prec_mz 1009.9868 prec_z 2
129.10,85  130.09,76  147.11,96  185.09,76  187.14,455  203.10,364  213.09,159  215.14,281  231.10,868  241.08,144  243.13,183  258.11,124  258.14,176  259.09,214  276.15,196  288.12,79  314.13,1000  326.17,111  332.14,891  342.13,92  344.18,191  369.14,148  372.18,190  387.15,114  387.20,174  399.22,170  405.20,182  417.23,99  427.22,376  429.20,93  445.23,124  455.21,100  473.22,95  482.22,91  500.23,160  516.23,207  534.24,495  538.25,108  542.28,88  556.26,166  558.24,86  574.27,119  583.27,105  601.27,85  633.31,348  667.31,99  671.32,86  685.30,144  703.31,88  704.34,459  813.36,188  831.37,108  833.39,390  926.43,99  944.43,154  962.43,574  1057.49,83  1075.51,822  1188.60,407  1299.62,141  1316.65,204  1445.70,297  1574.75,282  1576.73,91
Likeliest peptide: TETIEEQILEEAVEEEK, probability 0.99
Elemental formula: C85H139N19O37
Share of listed intensity explained: 86%
Stretches of unproven order: T1-E2
Fragment ions:
147.11  y1
276.15  y2
405.20  y3
534.24  y4
633.31  y5
704.34  y6
833.39  y7
962.43  y8
1075.51  y9
1188.60  y10
1316.65  y11
1445.70  y12
1574.75  y13
231.10  b2
332.14  b3
445.23  b4
574.27  b5
703.31  b6
831.37  b7
129.10  y1-H2O
130.09  y1-NH3
258.14  y2-H2O
516.23  y4-H2O
1057.49  y9-H2O
1299.62  y11-NH3
213.09  b2-H2O
314.13  b3-H2O
427.22  b4-H2O
556.26  b5-H2O
685.30  b6-H2O
813.36  b7-H2O
203.10  a2
417.23  a4
187.14  internal-TI-CO
215.14  internal-TI
241.08  internal-EE-H2O
243.13  internal-IE
258.11  internal-EQ
259.09  internal-EE
326.17  internal-ETI-H2O
344.18  internal-ETI
372.18  internal-IEE
429.20  internal-EEAV
473.22  internal-ETIE
500.23  internal-IEEQ

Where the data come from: Protease: trypsin. The fragmentation method was HCD, and the measurements were made on Q Exactive.